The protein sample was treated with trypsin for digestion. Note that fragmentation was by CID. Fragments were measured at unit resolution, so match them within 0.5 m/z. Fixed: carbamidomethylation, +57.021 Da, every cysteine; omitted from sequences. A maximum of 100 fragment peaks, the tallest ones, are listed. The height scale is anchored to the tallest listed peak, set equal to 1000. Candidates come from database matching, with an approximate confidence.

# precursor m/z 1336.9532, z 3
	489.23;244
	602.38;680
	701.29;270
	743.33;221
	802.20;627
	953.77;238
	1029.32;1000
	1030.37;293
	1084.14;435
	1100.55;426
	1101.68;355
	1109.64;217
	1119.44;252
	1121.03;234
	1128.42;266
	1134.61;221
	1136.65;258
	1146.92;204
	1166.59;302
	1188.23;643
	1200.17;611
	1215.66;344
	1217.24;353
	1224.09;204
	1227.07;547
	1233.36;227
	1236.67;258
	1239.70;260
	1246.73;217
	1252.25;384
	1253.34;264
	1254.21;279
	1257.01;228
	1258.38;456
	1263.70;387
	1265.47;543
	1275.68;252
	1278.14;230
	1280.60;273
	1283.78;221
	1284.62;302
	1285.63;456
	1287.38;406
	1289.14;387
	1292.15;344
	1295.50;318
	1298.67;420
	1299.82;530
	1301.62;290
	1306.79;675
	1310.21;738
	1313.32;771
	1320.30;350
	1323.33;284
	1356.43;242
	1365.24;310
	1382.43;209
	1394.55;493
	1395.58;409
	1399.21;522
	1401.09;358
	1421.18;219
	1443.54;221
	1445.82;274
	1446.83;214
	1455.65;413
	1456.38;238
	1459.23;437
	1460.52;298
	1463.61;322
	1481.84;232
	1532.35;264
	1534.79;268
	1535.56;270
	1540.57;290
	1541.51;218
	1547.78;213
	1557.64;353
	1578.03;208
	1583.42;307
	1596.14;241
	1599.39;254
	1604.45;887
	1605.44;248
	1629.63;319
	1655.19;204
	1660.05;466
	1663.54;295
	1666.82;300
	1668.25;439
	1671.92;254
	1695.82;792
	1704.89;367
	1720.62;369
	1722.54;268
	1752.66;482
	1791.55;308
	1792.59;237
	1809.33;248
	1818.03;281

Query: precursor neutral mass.
4007.838 Da, which is the difference m/z − 1.00728 multiplied by 3.

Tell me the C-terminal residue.
That is arginine (R).

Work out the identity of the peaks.
489.23 y4 | 602.38 y5 | 701.29 y6 | 802.20 y7 | 1029.32 y9 | 1100.55 y10 | 1263.70 y11 | 1394.55 y12 | 1557.64 y13 | 1720.62 y14 | 1791.55 y15 | 1283.78 y21(2+) | 1578.03 y26(2+) | 1275.68 y31(3+) | 1443.54 b12 | 1547.78 b25(2+) | 1604.45 b26(2+) | 1655.19 b27(2+) | 1818.03 b30(2+) | 1109.64 b18(2+) or y18(2+) | 1540.57 b13 or y13-NH3 | 1030.37 y9 M+1 | 1101.68 y10 M+1 | 1395.58 y12 M+1 | 1792.59 y15 M+1

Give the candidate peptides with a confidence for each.
SPKPEEWTMENNPSYTYYAYYMYANITVLNSLR
Posterior probability: 99%

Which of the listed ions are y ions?
y4, y5, y6, y7, y9, y10, y11, y12, y13, y14, y15, y21, y26 and y31.